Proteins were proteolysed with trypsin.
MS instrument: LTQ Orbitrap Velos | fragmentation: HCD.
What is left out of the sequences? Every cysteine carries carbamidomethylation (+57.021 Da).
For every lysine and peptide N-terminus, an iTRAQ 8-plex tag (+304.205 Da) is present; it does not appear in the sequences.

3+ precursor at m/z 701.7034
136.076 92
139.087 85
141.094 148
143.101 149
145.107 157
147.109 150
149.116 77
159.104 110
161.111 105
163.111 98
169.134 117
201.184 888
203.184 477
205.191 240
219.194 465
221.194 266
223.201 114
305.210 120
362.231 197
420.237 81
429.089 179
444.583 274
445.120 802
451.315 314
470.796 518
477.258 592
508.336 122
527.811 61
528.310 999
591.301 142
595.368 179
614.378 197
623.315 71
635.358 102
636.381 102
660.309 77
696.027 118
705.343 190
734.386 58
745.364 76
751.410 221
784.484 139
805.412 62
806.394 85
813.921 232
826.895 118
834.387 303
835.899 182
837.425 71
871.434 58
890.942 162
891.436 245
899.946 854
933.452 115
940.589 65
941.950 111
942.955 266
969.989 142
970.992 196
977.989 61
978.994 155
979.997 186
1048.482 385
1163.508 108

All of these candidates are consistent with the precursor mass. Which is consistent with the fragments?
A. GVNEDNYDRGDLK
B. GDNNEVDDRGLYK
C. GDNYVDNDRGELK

B, which is GDNNEVDDRGLYK.

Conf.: 99%
Annotated peaks: immonium Y at 136.08; intact tag at 305.21; b1 at 362.23; y1 at 451.32; y5 2+ at 470.80; b2 at 477.26; y6 2+ at 528.31; b3 at 591.30; y2 at 614.38; y8 2+ at 635.36; b9 2+ at 660.31; p-NH3 3+ at 696.03; b4 at 705.34; b11 2+ at 745.36; y4 at 784.48; y11-NH3 2+ at 805.41; a5 at 806.39; y11 2+ at 813.92; b12 2+ at 826.90; b5 at 834.39; y12 2+ at 871.43; b6 at 933.45; y5 at 940.59; b7 at 1048.48; b8 at 1163.51